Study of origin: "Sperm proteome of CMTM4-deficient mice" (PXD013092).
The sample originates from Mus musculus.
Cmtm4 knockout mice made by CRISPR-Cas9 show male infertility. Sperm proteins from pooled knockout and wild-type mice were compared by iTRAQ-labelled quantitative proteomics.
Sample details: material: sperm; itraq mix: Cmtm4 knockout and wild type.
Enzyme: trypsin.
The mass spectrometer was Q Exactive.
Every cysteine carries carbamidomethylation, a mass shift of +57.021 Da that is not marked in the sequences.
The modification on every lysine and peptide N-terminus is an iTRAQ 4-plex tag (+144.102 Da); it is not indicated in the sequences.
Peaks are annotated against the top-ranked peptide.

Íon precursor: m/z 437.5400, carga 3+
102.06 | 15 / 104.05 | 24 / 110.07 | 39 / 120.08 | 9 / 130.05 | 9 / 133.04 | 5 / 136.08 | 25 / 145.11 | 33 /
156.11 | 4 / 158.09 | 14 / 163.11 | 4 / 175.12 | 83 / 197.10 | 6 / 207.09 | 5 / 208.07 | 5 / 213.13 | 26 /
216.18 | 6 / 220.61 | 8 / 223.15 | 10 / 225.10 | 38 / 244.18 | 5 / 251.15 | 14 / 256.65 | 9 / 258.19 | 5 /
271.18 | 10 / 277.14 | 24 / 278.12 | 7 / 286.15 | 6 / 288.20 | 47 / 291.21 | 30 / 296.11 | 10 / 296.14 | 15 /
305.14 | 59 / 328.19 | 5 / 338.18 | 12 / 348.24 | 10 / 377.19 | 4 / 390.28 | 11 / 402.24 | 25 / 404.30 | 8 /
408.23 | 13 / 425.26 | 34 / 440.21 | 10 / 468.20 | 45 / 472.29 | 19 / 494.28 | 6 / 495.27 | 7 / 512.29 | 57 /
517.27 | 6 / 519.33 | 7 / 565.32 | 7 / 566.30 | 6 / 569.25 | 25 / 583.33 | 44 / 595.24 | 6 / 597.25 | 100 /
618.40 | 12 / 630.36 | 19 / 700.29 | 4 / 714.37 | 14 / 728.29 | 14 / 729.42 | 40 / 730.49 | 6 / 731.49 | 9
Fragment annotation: 175.12 is y1 | 288.20 is y2 | 425.26 is y3 | 213.13 is y3 2+ | 512.29 is y4 | 256.65 is y4 2+ | 583.33 is y5 | 714.37 is y6 | 305.14 is b1 | 468.20 is b2 | 597.25 is b3 | 728.29 is b4 | 158.09 is y1-NH3 | 271.18 is y2-NH3 | 408.23 is y3-NH3 | 494.28 is y4-H2O | 495.27 is y4-NH3 | 565.32 is y5-H2O | 566.30 is y5-NH3 | 277.14 is a1 | 440.21 is a2 | 569.25 is a3 | 700.29 is a4 | 197.10 is int(SH-CO) | 207.09 is int(SH-H2O) | 223.15 is int(HL-CO) | 225.10 is int(SH) | 251.15 is int(HL) | 278.12 is int(ASH-H2O) | 296.14 is int(ASH) | 338.18 is int(SHL) | 102.06 is Imm-E | 104.05 is Imm-M | 110.07 is Imm-H | 133.04 is Imm-C(cam) | 136.08 is Imm-Y | 145.11 is whole tag
Top hit: CYEMASHLR (prob. 99%)
Error: -3.6 ppm